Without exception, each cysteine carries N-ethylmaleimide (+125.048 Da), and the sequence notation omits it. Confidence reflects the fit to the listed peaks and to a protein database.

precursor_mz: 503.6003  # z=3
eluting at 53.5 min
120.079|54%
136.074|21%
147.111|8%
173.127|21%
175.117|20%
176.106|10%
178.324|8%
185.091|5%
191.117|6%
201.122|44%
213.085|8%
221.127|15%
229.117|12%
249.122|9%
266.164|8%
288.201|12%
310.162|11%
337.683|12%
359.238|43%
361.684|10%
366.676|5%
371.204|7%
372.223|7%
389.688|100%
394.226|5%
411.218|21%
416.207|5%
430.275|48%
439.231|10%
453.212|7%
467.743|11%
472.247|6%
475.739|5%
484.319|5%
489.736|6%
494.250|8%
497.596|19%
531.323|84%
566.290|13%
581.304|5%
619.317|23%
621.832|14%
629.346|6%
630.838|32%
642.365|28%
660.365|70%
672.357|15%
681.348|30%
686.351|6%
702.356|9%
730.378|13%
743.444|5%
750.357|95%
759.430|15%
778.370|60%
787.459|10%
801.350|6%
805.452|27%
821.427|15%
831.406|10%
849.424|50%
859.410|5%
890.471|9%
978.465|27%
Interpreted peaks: y1 +R (175.117) | y2 +I (288.201) | y3 +A (359.238) | y4 +A (430.275) | y5 +T (531.323) | y5++ (266.164) | y6 +E (660.365) | y7 +V (759.430) | y8 +M (890.471) | y10++ +RN(+0.98) (581.304) | y11++ +V (630.838) | b2 +FT (249.122) | b5 +VRN(+0.98) (619.317) | b5++ (310.162) | b6 +M (750.357) | b7 +V (849.424) | b8 +E (978.465) | b8++ (489.736) | y9-H2O++ (494.250) | y11-H2O++ (621.832) | y12-H2O++ (672.357) | b6-H2O++ (366.676) | b7-H2O (831.406) | b7-H2O++ (416.207) | a2 (221.127) | a7 (821.427) | prec-H2O+++ (497.596) | int(TV-CO) (173.127) | int(TV) (201.122) | int(VE) (229.117) | int(VRN(+0.98)) (371.204) | int(TVRN(+0.98)) (472.247) | immonium F (120.079)
Proposed peptides:
  FTVRN(+0.98)MVETAAIR: 99%
PTMs: deamidation on N5; Elemental formula: C65H109N19O20S; Bond coverage: 10 of 12; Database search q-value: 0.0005

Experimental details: Species listed for the study: Yarrowia lipolytica and Rhodotorula toruloides. The sample: strain: IFO0880; material: cells; method: label-free data-dependent acquisition, Orbitrap Fusion Lumos. The enzyme used for digestion was trypsin. The spectra were recorded with HCD fragmentation.